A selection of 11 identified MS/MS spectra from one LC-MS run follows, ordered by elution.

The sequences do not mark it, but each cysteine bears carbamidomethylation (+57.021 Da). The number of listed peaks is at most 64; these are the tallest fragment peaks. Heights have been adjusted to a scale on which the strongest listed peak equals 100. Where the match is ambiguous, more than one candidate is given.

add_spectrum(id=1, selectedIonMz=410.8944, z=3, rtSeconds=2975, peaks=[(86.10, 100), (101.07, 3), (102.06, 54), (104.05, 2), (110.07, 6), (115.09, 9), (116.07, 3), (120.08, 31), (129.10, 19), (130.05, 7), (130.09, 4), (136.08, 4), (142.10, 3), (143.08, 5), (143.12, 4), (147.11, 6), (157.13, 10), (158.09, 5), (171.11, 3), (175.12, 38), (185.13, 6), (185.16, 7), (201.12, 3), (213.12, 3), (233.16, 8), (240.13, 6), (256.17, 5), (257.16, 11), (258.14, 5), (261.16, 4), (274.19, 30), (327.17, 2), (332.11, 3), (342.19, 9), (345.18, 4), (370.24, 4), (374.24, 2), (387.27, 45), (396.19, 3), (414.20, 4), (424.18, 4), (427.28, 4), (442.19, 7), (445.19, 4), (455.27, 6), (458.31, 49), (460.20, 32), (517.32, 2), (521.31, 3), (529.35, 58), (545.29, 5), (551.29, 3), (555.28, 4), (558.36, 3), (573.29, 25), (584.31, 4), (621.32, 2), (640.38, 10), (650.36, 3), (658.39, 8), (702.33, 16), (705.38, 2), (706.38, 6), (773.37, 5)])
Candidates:
#1 KESDLEAALVR (confidence 99%)
Fragment matches: 175.12 = y1, 274.19 = y2, 387.27 = y3, 458.31 = y4, 529.35 = y5, 658.39 = y6, 258.14 = b2, 345.18 = b3, 460.20 = b4, 573.29 = b5, 702.33 = b6, 773.37 = b7, 158.09 = y1-NH3, 257.16 = y2-NH3, 370.24 = y3-NH3, 640.38 = y6-H2O, 240.13 = b2-H2O, 327.17 = b3-H2O, 442.19 = b4-H2O, 555.28 = b5-H2O, 545.29 = a5, 115.09 = int AA-CO, 143.08 = int AA, 157.13 = int AL-CO, 185.13 = int AL, 256.17 = int AAL, 332.11 = int ESD, 445.19 = int ESDL, 86.10 = immonium L/I, 102.06 = immonium E

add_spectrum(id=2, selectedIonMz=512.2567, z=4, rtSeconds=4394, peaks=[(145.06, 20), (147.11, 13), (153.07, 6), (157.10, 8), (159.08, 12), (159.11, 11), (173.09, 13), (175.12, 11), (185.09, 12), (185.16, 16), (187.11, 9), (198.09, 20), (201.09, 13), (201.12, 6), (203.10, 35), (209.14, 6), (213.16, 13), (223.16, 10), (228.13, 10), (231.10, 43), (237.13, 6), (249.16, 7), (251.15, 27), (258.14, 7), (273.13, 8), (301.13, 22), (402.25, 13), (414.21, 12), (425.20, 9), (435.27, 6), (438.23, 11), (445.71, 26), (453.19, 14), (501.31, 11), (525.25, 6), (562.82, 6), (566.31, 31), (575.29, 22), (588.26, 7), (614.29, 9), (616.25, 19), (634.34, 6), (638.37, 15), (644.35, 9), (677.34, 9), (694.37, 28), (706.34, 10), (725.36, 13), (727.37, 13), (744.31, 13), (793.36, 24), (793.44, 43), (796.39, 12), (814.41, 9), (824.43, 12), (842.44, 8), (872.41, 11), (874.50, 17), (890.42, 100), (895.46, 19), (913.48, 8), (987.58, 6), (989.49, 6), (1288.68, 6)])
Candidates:
#1 GSAEYLHLSVVPSMHYQK (confidence 99%)
Fragment matches: 147.11 = y1, 438.23 = y3, 575.29 = y4, 706.34 = y5, 793.36 = y6, 890.42 = y7, 445.71 = y7(2+), 989.49 = y8, 1288.68 = y11, 145.06 = b2, 258.14 = y2-NH3, 872.41 = y7-H2O, 842.44 = y14-H2O(2+), 198.09 = b3-H2O, 414.21 = int YLH, 453.19 = int PSMH, 616.25 = int PSMHY, 744.31 = int PSMHYQ
Looks chimeric with: IVINDGPEGGQSVYHIHVHVLGGR, 5+, precursor 511.47. Ions: 175.12 = y1, 213.16 = b2, 402.25 = y4, 501.31 = y5, 638.37 = y6, 874.50 = y8, 987.58 = y9

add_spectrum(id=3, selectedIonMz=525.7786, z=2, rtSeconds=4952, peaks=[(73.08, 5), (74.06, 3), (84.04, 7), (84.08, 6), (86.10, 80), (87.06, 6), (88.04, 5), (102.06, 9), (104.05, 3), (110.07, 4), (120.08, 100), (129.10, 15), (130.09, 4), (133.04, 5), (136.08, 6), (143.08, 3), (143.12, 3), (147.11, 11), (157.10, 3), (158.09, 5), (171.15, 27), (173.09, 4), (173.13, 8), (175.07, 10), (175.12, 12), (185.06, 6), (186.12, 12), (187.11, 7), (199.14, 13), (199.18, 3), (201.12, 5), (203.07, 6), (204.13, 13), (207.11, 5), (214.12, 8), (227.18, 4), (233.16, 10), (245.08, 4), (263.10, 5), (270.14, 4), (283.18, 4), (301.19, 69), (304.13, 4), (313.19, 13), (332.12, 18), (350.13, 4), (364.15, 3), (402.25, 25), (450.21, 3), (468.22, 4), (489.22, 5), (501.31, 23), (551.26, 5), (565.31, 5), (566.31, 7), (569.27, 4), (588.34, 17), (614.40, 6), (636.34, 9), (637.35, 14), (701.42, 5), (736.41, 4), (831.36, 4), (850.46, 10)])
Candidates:
#1 DSFLSSIPGK (confidence 99%)
Fragment matches: 147.11 = y1, 204.13 = y2, 301.19 = y3, 588.34 = y6, 701.42 = y7, 203.07 = b2, 350.13 = b3, 129.10 = y1-H2O, 130.09 = y1-NH3, 186.12 = y2-H2O, 187.11 = y2-NH3, 283.18 = y3-H2O, 185.06 = b2-H2O, 332.12 = b3-H2O, 88.04 = a1, 175.07 = a2, 173.13 = int LS-CO, 201.12 = int LS, 84.08 = immonium K-NH3, 86.10 = immonium L/I, 120.08 = immonium F

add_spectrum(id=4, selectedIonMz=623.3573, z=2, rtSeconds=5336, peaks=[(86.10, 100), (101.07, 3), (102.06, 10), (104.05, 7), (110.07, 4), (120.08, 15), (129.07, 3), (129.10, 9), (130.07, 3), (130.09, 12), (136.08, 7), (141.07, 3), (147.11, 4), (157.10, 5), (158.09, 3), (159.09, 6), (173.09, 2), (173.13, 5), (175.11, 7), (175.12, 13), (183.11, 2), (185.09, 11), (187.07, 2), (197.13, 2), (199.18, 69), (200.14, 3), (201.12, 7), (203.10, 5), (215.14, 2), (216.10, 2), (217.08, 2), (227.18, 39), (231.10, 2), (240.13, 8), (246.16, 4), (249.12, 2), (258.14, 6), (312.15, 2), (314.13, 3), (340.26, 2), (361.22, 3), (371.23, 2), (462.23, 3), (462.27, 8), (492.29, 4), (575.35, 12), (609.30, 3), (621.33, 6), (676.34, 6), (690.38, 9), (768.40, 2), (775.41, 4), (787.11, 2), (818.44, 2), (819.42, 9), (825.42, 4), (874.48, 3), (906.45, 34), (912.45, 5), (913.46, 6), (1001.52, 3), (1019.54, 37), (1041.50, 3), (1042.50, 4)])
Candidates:
#1 LILSEDLTSVR (confidence 95%)
Fragment matches: 175.12 = y1, 361.22 = y3, 462.27 = y4, 575.35 = y5, 690.38 = y6, 819.42 = y7, 906.45 = y8, 1019.54 = y9, 227.18 = b2, 340.26 = b3, 158.09 = y1-NH3, 1001.52 = y9-H2O, 199.18 = a2, 173.13 = int LS-CO, 183.11 = int LS-H2O, 197.13 = int LT-H2O, 201.12 = int LS, 215.14 = int LT, 217.08 = int SE, 86.10 = immonium L/I, 102.06 = immonium E

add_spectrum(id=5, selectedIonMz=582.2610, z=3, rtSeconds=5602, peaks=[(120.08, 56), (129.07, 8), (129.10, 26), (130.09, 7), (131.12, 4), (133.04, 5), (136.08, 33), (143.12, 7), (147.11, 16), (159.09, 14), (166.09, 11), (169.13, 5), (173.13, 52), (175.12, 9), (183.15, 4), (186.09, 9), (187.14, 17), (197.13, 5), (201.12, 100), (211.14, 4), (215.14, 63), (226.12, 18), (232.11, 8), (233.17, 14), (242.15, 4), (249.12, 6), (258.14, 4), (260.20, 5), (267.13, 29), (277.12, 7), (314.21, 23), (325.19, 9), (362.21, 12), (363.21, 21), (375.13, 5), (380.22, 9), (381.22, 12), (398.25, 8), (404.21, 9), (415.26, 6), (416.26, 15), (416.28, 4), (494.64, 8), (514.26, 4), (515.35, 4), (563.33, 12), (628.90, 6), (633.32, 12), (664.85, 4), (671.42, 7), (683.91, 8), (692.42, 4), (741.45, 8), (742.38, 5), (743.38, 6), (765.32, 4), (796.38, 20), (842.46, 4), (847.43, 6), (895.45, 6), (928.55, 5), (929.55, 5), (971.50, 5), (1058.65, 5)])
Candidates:
#1 CVDWSMAVYTQGAEK (confidence 90%)
Fragment matches: 147.11 = y1, 404.21 = y4, 633.32 = y6, 796.38 = y7, 895.45 = y8, 375.13 = b3, 129.10 = y1-H2O, 130.09 = y1-NH3, 258.14 = y2-H2O, 514.26 = y5-H2O, 133.04 = a1, 232.11 = a2, 136.08 = immonium Y, 159.09 = immonium W

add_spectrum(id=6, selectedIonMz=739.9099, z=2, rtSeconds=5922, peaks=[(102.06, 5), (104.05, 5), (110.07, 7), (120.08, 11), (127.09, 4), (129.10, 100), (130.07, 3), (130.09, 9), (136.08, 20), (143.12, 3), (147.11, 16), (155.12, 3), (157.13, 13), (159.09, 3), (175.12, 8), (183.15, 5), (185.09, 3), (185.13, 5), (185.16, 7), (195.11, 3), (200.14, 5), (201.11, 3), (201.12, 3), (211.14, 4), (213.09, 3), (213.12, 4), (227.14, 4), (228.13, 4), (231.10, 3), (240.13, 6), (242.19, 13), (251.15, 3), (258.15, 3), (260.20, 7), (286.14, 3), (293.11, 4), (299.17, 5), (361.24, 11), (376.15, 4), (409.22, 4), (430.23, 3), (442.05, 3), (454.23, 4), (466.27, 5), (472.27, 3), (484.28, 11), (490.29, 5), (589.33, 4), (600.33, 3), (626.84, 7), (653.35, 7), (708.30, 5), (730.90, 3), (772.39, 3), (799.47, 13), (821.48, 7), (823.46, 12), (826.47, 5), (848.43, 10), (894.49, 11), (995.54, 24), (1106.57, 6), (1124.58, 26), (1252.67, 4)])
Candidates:
#1 [Acetyl]-ALKETAGLYETLK (confidence 99%)
Fragment matches: 147.11 = y1, 260.20 = y2, 361.24 = y3, 490.29 = y4, 653.35 = y5, 823.46 = y7, 894.49 = y8, 995.54 = y9, 1124.58 = y10, 1252.67 = y11, 626.84 = y11(2+), 227.14 = b2, 484.28 = b4, 826.47 = b8, 129.10 = y1-H2O, 130.09 = y1-NH3, 242.19 = y2-H2O, 472.27 = y4-H2O, 1106.57 = y10-H2O, 466.27 = b4-H2O, 730.90 = parent-H2O(2+), 430.23 = int KETA, 102.06 = immonium E, 136.08 = immonium Y

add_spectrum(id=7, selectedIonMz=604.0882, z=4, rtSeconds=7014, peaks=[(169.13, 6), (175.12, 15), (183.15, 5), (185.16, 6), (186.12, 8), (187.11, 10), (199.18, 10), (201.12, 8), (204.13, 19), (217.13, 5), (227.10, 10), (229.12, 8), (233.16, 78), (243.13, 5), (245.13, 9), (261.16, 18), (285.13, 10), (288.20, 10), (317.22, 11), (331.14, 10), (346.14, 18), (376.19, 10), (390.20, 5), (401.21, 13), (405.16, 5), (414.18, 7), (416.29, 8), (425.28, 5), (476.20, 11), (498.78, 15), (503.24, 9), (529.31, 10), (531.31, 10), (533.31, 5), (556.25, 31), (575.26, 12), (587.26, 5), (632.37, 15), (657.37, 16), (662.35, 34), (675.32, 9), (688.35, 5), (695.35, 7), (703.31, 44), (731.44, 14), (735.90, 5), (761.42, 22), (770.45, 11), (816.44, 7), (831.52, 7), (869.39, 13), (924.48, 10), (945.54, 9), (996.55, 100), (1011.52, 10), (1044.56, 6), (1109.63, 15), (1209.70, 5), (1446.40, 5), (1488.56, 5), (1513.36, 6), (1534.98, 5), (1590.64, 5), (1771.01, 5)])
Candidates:
#1 FLEVIKPFCAVLPEIQKPER (confidence 90%)
Fragment matches: 175.12 = y1, 401.21 = y3, 529.31 = y4, 657.37 = y5, 770.45 = y6, 996.55 = y8, 498.78 = y8(2+), 1109.63 = y9, 261.16 = b2, 390.20 = b3, 233.16 = a2, 331.14 = int CAV, 405.16 = int PFC, 476.20 = int PFCA, 575.26 = int PFCAV, 688.35 = int PFCAVL

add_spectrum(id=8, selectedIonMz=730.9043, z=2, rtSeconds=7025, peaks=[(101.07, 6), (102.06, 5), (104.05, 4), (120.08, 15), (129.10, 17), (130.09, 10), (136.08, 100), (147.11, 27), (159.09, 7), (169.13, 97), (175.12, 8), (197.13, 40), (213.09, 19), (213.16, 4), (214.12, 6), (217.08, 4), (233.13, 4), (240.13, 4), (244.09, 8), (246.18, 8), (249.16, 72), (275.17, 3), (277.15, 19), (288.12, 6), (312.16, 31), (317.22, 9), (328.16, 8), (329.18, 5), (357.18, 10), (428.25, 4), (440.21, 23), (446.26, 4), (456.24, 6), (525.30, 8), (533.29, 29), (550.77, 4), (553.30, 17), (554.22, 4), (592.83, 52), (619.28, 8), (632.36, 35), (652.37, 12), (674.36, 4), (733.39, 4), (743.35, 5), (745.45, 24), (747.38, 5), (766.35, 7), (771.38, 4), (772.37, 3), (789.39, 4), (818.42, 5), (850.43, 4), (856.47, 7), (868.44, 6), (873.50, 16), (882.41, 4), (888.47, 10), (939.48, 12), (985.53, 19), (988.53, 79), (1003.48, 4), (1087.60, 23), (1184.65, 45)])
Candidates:
#1 IYPVDQLVSEAVK (confidence 99%)
Fragment matches: 147.11 = y1, 246.18 = y2, 317.22 = y3, 446.26 = y4, 533.29 = y5, 632.36 = y6, 745.45 = y7, 873.50 = y8, 988.53 = y9, 1087.60 = y10, 1184.65 = y11, 592.83 = y11(2+), 674.36 = y12(2+), 277.15 = b2, 129.10 = y1-H2O, 130.09 = y1-NH3, 428.25 = y4-H2O, 856.47 = y8-NH3, 249.16 = a2, 169.13 = int PV-CO, 197.13 = int PV, 213.16 = int LV, 217.08 = int SE, 244.09 = int DQ, 288.12 = int SEA, 312.16 = int PVD, 357.18 = int DQL, 440.21 = int PVDQ, 456.24 = int VDQL, 553.30 = int PVDQL, 652.37 = int PVDQLV, 101.07 = immonium Q, 102.06 = immonium E, 136.08 = immonium Y

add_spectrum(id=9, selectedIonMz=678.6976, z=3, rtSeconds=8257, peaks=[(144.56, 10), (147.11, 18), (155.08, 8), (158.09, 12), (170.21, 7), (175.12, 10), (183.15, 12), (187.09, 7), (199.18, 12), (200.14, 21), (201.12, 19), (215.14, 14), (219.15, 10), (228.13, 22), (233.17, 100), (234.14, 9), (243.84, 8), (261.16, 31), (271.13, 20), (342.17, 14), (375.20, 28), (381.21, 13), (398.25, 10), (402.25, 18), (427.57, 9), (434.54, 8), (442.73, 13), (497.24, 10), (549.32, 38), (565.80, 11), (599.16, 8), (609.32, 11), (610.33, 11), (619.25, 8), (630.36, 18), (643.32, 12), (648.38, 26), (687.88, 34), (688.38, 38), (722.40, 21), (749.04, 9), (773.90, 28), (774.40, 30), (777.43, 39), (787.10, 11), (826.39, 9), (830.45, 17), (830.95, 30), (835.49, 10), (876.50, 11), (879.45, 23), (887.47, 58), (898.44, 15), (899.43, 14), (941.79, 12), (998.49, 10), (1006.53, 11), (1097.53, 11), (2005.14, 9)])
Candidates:
#1 FLNLGDDRNIVEVFVAGR (confidence 99%)
Fragment matches: 175.12 = y1, 402.25 = y4, 549.32 = y5, 648.38 = y6, 777.43 = y7, 876.50 = y8, 630.36 = y11(2+), 687.88 = y12(2+), 773.90 = y14(2+), 830.45 = y15(2+), 887.47 = y16(2+), 261.16 = b2, 375.20 = b3, 158.09 = y1-NH3, 643.32 = b6-NH3, 233.17 = a2, 200.14 = int LN-CO, 228.13 = int LN, 688.38 = y12(2+) isotope, 774.40 = y14(2+) isotope, 830.95 = y15(2+) isotope

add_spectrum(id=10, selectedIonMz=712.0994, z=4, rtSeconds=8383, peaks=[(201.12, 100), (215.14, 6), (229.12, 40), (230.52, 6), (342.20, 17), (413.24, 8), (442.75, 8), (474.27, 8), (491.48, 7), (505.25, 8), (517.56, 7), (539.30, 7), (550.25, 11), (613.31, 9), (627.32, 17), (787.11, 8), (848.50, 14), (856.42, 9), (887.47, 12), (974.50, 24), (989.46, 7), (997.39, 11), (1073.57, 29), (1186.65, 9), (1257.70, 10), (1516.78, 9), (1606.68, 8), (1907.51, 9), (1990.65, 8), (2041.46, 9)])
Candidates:
#1 DLLAMDKDSFSDSYAIVSFLHQSQK (confidence 90%)
Fragment matches: 627.32 = y5, 887.47 = y7, 974.50 = y8, 1073.57 = y9, 1186.65 = y10, 1257.70 = y11, 474.27 = y12(3+), 229.12 = b2, 342.20 = b3, 413.24 = b4, 989.46 = b9, 201.12 = a2

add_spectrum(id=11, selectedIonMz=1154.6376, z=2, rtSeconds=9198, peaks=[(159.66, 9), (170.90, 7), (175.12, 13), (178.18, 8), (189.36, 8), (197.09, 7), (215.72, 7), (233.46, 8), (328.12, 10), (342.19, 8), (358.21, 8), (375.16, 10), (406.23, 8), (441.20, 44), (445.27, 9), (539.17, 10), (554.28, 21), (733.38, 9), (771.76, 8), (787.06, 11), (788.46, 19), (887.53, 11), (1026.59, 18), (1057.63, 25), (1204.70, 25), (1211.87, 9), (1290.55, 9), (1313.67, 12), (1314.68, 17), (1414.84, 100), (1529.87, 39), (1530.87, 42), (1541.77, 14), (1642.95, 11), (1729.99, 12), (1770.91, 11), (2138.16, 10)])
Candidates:
#1 VSSFASSIDPIFGIVSSLVGVAR (confidence 90%)
Fragment matches: 175.12 = y1, 788.46 = y8, 887.53 = y9, 1057.63 = y11, 1204.70 = y12, 1414.84 = y14, 1529.87 = y15, 1642.95 = y16, 1729.99 = y17, 358.21 = int PIF, 1530.87 = y15 isotope

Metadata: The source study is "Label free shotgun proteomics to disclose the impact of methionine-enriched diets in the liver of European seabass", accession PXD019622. The sample material stems from Dicentrarchus labrax. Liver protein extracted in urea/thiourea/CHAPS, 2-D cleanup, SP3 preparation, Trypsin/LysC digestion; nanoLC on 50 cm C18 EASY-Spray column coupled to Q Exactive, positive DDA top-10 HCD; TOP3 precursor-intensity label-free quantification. Sample conditions: material: liver; time: 85 days of feeding. Protease: trypsin. Tandem mass spectra were obtained on Q Exactive.